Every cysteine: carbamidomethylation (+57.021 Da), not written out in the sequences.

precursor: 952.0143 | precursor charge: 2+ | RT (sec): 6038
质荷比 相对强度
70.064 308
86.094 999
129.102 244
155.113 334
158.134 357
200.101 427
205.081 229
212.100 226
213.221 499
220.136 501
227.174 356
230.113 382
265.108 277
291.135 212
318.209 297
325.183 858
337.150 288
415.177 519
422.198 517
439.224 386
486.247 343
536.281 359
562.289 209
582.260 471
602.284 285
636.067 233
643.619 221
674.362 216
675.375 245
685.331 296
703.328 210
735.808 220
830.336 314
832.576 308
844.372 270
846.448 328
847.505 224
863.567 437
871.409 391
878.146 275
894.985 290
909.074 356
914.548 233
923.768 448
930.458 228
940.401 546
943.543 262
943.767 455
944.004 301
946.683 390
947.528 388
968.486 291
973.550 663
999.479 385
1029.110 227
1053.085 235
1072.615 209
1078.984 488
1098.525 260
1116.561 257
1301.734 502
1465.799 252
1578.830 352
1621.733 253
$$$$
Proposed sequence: NPLNYTQVSVLADDILK
Posterior probability: 99%
Calculated monoisotopic mass: 1902.0098 Da | Share of listed intensity explained: 38% | Bond coverage: 10 of 16 | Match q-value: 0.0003 | Protein match: ATP synthase subunit gamma, mitochondrial (L484_007110, W9RZL6) | Residues: 176-192
Fragment matches:
m/z 70.064: imm P
m/z 86.094: imm L/I
m/z 129.102: y1-H2O
m/z 212.100: b2
m/z 325.183: b3
m/z 415.177: int. LADD
m/z 422.198: b4-NH3
m/z 439.224: b4
m/z 602.284: b5
m/z 674.362: y6
m/z 685.331: b6-H2O
m/z 703.328: b6
m/z 846.448: y15 2+
m/z 894.985: y16 2+
m/z 930.458: b8
m/z 973.550: y9
m/z 999.479: b9-H2O
m/z 1072.615: y10
m/z 1098.525: b10-H2O
m/z 1116.561: b10
m/z 1301.734: y12
m/z 1578.830: y14

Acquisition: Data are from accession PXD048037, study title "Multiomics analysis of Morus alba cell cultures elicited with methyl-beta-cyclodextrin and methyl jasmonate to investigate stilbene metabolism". Sample from Morus alba. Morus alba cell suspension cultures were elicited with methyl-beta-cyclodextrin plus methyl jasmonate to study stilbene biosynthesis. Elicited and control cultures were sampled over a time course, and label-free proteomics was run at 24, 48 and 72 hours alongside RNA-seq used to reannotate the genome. Recorded for this sample: material: suspension culture cells; extract: total protein, phenol extraction, tryptic digest. Protein digestion was performed with trypsin. How were the spectra acquired? On 6550 iFunnel Q-TOF LC/MS, using CID.